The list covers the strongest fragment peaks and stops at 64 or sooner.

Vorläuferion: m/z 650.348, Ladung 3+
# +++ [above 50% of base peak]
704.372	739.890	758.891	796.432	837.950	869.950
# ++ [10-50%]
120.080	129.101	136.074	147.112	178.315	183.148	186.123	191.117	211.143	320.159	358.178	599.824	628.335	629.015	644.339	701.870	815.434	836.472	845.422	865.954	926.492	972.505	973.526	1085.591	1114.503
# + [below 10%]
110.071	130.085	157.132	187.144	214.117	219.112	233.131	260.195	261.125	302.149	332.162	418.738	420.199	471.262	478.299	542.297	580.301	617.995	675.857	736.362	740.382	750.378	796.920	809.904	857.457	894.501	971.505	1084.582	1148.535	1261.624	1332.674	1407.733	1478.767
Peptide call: PIM(+15.99)IAGGYGNVRPEFALK
ID confidence: very high
Runners-up: none
Chemical formula: C89H141N23O24S | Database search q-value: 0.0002 | Precursor neutral mass: 1948.022 Da | Order taken from the database: G7-E14
Annotated peaks: 120.080 immonium F | 129.101 y1-H2O | 130.085 y1-NH3 | 136.074 immonium Y | 147.112 y1 | 183.148 a2 | 186.123 int. NV-CO | 191.117 int. FA-CO | 211.143 b2 | 214.117 int. NV | 219.112 int. FA | 233.131 int. IM(+15.99)-CO | 260.195 y2 | 261.125 int. IM(+15.99) | 332.162 int. M(+15.99)IA | 358.178 b3 | 471.262 b4 | 478.299 y4 | 542.297 b5 | 580.301 y16+++ | 617.995 y17+++ | 629.015 parent-CH4SO+++ | 644.339 parent-H2O+++ | 675.857 y12++ | 704.372 y13++ | 736.362 b14++ | 739.890 y14++ | 796.432 y15++ | 809.904 b15++ | 837.950 y16-CH4SO++ | 845.422 b16++ | 869.950 y16++ | 926.492 y17++ | 1407.733 y13 | 1478.767 y14

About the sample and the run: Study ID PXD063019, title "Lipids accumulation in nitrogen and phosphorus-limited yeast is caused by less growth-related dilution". The study's record names Yarrowia lipolytica and Rhodotorula toruloides. Sample details: strain: IFO0880; material: cells; method: label-free data-dependent acquisition, Orbitrap Fusion Lumos. The proteins had been digested by trypsin. Peptide fragmentation: HCD.